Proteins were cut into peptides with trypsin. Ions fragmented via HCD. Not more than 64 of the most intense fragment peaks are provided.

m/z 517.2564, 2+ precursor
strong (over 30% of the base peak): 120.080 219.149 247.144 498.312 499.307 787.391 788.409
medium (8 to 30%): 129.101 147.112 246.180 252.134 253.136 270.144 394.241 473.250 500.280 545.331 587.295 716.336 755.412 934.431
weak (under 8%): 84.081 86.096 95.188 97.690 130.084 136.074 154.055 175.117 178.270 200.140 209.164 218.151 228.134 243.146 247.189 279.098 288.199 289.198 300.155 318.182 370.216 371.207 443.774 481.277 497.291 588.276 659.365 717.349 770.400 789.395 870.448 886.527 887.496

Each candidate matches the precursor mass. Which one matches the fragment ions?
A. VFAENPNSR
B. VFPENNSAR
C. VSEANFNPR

VFAENPNSR, candidate A. Count of matched b and y ions: 7 for A, 3 for B and 2 for C.

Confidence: very strong
Fragment matches: 120.080 is immonium F | 175.117 is y1 | 219.149 is a2 | 247.144 is b2 | 318.182 is b3 | 473.250 is y4 | 587.295 is y5 | 716.336 is y6 | 934.431 is y8